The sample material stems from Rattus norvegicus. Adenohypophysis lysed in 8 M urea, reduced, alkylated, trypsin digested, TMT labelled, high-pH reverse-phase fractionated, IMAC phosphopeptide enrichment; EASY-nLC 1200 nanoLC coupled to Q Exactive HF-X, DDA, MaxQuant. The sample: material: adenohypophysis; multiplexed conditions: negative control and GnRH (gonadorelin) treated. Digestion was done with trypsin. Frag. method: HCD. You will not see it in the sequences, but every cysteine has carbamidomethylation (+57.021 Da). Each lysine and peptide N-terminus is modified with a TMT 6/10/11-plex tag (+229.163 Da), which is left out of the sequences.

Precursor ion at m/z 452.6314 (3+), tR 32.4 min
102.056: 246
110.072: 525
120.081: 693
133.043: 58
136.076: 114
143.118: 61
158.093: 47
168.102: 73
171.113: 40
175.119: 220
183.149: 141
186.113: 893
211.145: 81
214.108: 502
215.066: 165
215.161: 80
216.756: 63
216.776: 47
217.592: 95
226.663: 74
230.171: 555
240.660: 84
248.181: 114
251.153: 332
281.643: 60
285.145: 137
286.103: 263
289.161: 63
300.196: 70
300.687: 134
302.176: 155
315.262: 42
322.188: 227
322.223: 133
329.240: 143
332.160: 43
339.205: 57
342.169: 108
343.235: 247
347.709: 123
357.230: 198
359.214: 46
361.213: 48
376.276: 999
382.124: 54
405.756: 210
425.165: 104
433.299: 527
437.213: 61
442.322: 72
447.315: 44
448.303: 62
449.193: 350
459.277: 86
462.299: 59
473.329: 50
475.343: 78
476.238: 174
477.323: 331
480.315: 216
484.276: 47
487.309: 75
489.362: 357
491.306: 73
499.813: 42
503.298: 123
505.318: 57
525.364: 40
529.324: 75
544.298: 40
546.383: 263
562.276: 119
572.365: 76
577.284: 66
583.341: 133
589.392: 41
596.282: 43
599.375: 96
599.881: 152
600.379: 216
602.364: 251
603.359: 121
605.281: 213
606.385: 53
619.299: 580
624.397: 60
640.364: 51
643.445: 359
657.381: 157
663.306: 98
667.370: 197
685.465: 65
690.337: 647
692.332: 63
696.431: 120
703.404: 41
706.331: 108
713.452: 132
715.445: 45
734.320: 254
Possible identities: {"RDVLPLGK": "99%"}
Modifications: only the fixed ones
Molecular formula: C56[13C]8H112N14[15N]2O15
Calculated mass: 1354.8702 Da
Share of listed intensity explained: 23%
Residues whose order the peaks leave open: R1-D2
Interpreted peaks: 376.276: y1, 433.299: y2, 546.383: y3, 322.223: y4^2+, 251.153: b2^2+, 300.687: b3^2+, 713.452: b4, 357.230: b4^2+, 405.756: b5^2+, 462.299: b6^2+, 484.276: b2-NH3, 583.341: b3-NH3, 696.431: b4-NH3, 230.171: intact tag